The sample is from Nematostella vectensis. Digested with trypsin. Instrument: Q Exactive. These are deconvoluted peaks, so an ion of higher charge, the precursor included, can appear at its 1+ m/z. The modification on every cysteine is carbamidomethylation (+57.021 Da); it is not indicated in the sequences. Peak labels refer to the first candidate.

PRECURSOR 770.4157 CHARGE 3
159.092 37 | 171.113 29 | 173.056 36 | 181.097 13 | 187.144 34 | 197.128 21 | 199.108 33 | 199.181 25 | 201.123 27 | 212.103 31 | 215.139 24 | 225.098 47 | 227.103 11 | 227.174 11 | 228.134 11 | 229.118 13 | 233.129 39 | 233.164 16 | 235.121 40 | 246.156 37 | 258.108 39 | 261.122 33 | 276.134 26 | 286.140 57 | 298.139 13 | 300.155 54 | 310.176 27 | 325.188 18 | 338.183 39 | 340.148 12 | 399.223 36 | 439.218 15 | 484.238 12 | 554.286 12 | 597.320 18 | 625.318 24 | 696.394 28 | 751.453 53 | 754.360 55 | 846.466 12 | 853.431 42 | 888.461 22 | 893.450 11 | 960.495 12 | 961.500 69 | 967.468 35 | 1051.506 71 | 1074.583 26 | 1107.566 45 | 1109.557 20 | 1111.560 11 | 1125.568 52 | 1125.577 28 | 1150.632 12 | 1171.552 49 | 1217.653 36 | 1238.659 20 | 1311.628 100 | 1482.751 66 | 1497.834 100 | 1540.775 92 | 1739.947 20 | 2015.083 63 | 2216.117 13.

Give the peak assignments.
310.176 is y2 +YK; 439.218 is y3 +E; 625.318 is y5 +SV; 754.360 is y6 +E; 853.431 is y7 +V; 967.468 is y8 +N; 484.238 is y8(2+); 1171.552 is y10 +GF; 1482.751 is y13 +PTI; 171.113 is b2 +LG; 300.155 is b3 +E; 696.394 is b7-H2O; 399.223 is GEIV internal

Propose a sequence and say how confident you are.
LGEIVTTIPTIGFNVESVEYK
Estimated probability: 98%